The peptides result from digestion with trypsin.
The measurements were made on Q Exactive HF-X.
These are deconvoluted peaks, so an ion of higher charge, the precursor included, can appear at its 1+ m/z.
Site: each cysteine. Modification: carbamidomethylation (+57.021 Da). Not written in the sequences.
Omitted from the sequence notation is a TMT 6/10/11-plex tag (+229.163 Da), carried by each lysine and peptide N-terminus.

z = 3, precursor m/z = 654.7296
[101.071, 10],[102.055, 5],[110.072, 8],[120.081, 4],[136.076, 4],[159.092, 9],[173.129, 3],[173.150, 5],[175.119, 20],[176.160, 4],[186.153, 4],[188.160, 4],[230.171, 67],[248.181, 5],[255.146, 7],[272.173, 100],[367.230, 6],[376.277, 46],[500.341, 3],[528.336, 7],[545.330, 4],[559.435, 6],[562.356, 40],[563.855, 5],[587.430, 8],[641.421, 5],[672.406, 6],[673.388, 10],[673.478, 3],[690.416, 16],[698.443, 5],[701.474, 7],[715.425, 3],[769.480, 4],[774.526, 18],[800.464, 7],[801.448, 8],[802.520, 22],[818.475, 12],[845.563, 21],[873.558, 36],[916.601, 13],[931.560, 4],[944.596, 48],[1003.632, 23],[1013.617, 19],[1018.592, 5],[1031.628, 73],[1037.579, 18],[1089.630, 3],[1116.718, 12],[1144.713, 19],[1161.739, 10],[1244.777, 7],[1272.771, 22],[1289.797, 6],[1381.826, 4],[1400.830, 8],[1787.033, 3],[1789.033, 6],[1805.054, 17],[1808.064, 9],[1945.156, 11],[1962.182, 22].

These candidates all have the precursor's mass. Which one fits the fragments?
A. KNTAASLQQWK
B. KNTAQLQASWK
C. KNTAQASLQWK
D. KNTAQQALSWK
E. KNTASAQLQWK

Option A.

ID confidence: 0.99
Explained peaks: imm(Q) at 101.071, imm(W) at 159.092, whole tag at 230.171, y1+ at 376.277, y2-NH3+ at 545.330, a1+ at 559.435, y2+ at 562.356, b7-H2O++ at 563.855, b1+ at 587.430, y3-H2O+ at 672.406, y3-NH3+ at 673.388, a2+ at 673.478, y3+ at 690.416, b2+ at 701.474, a3+ at 774.526, y4-H2O+ at 800.464, y4-NH3+ at 801.448, b3+ at 802.520, y4+ at 818.475, a4+ at 845.563, b4+ at 873.558, a5+ at 916.601, y5+ at 931.560, b5+ at 944.596, a6+ at 1003.632, b6-H2O+ at 1013.617, y6+ at 1018.592, b6+ at 1031.628, y7+ at 1089.630, a7+ at 1116.718, b7+ at 1144.713, a8+ at 1244.777, b8+ at 1272.771, b9+ at 1400.830, prec+ at 1962.182